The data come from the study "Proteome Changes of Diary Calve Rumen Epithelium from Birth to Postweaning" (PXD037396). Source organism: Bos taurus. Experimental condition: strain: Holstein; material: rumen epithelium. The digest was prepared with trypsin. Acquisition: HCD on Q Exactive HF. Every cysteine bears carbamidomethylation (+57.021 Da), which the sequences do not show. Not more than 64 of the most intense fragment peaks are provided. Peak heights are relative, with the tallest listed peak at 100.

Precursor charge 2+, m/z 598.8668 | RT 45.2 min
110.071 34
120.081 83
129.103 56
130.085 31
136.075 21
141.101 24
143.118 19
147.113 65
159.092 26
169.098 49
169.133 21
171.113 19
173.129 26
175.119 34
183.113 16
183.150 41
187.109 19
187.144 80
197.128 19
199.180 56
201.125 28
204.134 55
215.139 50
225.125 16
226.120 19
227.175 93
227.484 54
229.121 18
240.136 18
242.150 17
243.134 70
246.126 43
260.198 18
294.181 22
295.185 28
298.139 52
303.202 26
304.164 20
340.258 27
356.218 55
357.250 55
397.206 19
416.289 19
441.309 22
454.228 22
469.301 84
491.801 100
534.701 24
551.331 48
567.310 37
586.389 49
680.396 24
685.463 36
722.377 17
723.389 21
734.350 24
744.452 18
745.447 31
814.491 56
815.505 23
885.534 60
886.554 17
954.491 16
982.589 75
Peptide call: ITPAEVGILVGK
How sure: confident
Modified residues: none
Formula: C55H97N13O16
Calculated monoisotopic mass: 1195.7176 Da
Error: +1.2 ppm
Bonds covered: 9 of 11
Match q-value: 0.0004
Observed mass: 1195.719 Da
Ion assignments:
491.801: y10^2
187.144: a2
982.589: y10
147.113: y1
885.534: y9
814.491: y8
129.103: y1-18
204.134: y2
298.139: internal-PAE
215.139: b2
586.389: y6
567.310: internal-PAEVGI
685.463: y7
130.085: y1-17
303.202: y3
454.228: internal-PAEVG
294.181: b3-18
197.128: b2-18
397.206: internal-PAEV
187.109: y2-17
416.289: y4